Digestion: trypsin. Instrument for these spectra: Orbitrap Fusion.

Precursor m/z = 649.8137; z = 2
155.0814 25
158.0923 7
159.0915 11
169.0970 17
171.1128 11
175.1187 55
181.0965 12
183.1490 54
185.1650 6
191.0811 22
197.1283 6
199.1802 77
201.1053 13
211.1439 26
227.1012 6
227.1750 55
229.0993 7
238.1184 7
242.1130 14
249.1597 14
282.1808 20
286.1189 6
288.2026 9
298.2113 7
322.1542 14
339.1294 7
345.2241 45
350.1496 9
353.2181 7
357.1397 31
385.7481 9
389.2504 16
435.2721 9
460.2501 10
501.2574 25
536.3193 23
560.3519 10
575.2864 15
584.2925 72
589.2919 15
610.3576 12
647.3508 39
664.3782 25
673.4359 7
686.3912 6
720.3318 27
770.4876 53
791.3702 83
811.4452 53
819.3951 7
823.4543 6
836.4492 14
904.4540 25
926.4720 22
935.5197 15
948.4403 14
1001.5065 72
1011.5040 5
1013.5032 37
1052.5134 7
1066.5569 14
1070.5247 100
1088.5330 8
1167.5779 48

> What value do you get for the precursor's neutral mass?
From (m/z − 1.00728) × 2 we get 1297.613 Da.

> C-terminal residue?
Arginine, R.

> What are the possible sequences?
MPGSDFQFTIR (confidence 99%)

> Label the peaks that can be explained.
y1-NH3 at 158.09, y1 at 175.12, a2 at 201.11, b2 at 229.10, internal-PGS at 242.11, b3 at 286.12, y2 at 288.20, internal-PGSD at 357.14, y3 at 389.25, y4 at 536.32, y10-H2O^2 at 575.29, y10^2 at 584.29, y5-NH3 at 647.35, y5 at 664.38, y6 at 811.45, y7 at 926.47, y8 at 1013.50, y9-H2O at 1052.51, y9 at 1070.52, y10 at 1167.58
Probably mixed in: LIAPIAMEDGLR (2+), giving b2 at 227.18, b3 at 298.21, y3 at 345.22, y4 at 460.25, y5 at 589.29, y6 at 720.33, y7 at 791.37, y8 at 904.45, y9 at 1001.51